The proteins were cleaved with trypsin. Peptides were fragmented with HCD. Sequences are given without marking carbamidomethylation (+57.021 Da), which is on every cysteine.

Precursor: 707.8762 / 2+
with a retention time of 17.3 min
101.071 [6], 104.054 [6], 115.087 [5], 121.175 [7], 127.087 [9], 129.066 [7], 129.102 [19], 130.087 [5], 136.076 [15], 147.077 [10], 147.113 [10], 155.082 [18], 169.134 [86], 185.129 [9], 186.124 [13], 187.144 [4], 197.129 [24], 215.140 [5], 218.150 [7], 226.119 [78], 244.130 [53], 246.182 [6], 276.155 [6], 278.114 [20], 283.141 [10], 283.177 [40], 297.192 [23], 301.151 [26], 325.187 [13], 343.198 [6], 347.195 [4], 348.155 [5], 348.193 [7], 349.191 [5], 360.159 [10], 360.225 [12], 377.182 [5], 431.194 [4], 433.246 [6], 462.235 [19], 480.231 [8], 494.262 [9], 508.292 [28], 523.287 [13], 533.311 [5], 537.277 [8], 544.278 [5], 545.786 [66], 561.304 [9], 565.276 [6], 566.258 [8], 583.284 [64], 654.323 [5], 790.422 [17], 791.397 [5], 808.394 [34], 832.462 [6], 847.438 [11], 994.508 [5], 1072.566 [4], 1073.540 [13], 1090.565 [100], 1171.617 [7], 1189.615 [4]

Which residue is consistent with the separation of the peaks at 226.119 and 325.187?
Here the gap is 99.068, a match for valine (V) with its residue mass of 99.068.

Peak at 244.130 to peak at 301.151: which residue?
For a gap of 57.021, the match is glycine (G), with residue mass 57.021.

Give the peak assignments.
y1 (147.077), y2 (244.130), y3 (301.151), y6 (583.284), y7 (654.323), y9 (808.394), y12 (1090.565), y12(2+) (545.786), b2 (129.066), b3 (226.119), b4 (325.187), b10 (832.462), b14 (1171.617), y3-18 (283.141), y6-17 (566.258), y12-17 (1073.540), y12-17(2+) (537.277), a2 (101.071), a4 (297.192), internal PG-28 (127.087), internal PG (155.082), internal PV-28 (169.134), internal GK (186.124), internal PV (197.129), internal PGK (283.177)

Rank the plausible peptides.
GAPVPGKPGAPGQGPQ
Match confidence: confident, 99%

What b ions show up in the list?
b2, b3, b4, b10 and b14.

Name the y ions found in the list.
y1, y2, y3, y6, y7, y9 and y12.

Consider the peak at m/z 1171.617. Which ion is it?
m/z 1171.617 is identified as b14, representing the first 14 residues (GAPVPGKPGAPGQG), charge 1+.